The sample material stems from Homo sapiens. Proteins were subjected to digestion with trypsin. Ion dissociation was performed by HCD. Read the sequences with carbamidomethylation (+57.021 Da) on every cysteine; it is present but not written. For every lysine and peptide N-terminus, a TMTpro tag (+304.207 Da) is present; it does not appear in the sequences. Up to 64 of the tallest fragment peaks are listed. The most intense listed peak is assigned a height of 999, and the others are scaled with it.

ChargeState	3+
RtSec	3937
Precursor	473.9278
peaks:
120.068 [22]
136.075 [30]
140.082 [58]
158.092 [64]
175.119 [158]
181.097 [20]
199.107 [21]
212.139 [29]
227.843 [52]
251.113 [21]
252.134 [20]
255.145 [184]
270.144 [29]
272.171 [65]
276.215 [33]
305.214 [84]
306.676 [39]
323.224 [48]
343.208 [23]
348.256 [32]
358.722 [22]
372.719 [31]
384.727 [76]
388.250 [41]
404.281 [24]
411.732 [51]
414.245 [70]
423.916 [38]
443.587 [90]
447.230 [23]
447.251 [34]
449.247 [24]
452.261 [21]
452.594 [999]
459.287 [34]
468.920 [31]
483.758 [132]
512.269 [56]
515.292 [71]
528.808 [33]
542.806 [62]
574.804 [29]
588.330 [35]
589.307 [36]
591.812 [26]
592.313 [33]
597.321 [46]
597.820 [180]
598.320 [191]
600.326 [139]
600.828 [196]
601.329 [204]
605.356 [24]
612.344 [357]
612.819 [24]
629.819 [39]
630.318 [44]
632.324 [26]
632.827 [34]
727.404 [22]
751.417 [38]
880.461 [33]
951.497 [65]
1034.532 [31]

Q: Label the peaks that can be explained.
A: 175.119 [y(1) +R], 272.171 [y(2) +P], 343.208 [y(3) +A], 414.245 [y(4) +A], 515.292 [y(5) +T], 612.344 [y(6) +P], 306.676 [y(6)++], 384.727 [y(7)++ +R], 449.247 [y(8)++ +E], 574.804 [b(8)++], 158.092 [y(1)-NH3], 255.145 [y(2)-NH3], 751.417 [y(7)-NH3], 880.461 [y(8)-NH3], 951.497 [y(9)-NH3], 459.287 [b(2)-CH4SO], 588.330 [b(3)-CH4SO], 452.594 [precursor-CH4SO+++], 252.134 [int. PTA-H2O], 270.144 [int. PTA], 305.214 [cleaved tag]

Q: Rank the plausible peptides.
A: M[+15.9949]AERPTAAPR (99%)

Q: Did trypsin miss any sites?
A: Missed cleavages: none.